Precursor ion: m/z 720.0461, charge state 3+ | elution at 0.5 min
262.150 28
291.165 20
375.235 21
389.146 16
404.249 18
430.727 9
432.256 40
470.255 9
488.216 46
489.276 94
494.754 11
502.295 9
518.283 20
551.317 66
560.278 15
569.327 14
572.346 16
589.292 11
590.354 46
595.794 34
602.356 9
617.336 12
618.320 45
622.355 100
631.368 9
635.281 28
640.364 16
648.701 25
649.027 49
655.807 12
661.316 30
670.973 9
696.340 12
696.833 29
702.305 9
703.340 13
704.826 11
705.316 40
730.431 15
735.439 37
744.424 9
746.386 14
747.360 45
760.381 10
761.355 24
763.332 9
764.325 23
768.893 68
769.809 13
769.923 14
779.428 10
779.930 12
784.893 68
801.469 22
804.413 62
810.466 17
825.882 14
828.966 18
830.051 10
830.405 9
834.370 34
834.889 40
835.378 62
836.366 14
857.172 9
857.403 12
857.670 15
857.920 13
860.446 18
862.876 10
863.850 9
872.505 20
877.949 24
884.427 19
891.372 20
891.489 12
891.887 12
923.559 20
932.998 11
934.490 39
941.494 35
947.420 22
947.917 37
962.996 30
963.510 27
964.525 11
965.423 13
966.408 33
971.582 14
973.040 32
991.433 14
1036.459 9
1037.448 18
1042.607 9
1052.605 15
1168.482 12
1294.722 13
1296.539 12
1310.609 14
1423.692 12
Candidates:
1. IYLSLPEDTYDLLAFIGSK 90%
Formula: C102H156N20O31
Mass error: -3.7 ppm
Bonds covered: 8 of 18
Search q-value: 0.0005
Measured neutral mass: 2157.116 Da
Stretches of unproven order: I1-Y2, L3-L5, P6-D11, G17-K19
Matched peaks:
291.165  y3
404.249  y4
551.317  y5
572.346  b5-H2O
590.354  b5
622.355  y6
735.439  y7
784.893  y14(2+)
941.494  y17(2+)
1310.609  b11
1423.692  b12

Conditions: The sample: organism: acid mine drainage microbial community; material: biofilm; time: time point 0; setting: laboratory bioreactor, 40 °C, aerobic. The sample was digested using trypsin. Precursors were fragmented using CID; instrument: LTQ Orbitrap Velos.